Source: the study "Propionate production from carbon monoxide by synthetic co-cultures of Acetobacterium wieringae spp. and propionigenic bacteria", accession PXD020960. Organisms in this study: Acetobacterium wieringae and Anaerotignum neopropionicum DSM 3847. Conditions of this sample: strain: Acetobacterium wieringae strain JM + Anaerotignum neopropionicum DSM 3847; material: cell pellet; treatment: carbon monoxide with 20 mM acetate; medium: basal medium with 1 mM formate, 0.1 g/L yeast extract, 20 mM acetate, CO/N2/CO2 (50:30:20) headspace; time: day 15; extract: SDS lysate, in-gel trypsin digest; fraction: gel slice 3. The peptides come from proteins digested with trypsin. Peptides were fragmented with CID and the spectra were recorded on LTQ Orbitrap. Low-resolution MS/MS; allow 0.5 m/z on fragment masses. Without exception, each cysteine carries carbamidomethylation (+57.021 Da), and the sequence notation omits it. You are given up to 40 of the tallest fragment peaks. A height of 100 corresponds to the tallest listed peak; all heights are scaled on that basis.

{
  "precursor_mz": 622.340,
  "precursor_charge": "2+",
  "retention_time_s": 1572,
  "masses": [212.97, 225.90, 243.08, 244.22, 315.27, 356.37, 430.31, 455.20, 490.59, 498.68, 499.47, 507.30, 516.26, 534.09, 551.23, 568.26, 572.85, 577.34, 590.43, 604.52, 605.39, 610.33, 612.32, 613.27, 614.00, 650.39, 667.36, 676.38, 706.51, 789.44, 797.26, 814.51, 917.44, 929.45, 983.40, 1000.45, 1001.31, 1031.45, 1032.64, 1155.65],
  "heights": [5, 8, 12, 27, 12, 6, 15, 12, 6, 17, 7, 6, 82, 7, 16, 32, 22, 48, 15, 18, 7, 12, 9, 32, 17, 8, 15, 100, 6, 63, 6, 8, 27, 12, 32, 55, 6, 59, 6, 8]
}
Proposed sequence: VLNQLVM(ox)DAPK
Est. probability: 99%
Modifications: oxidation on M7 | Calculated monoisotopic mass: 1242.6642 Da | Matched intensity: 78% | Taxon: Acetobacterium wieringae | Precursor neutral mass: 1242.665 Da | Order not shown by the fragments: P10-K11
Matched peaks: y6 = 676.38; y9^2 = 516.26; y7 = 789.44; y9 = 1031.45; b9 = 1000.45; y5 = 577.34; parent-H2O^2 = 613.27; b5 = 568.26; y2 = 244.22; y8 = 917.44; y10^2 = 572.85; b5-NH3 = 551.23; y4 = 430.31; b6 = 667.36; y3 = 315.27; b8 = 929.45; b4 = 455.20; b6-NH3 = 650.39; b7 = 814.51; b7-NH3 = 797.26; y9-H2O^2 = 507.30; y9+i = 1032.64; b9+i = 1001.31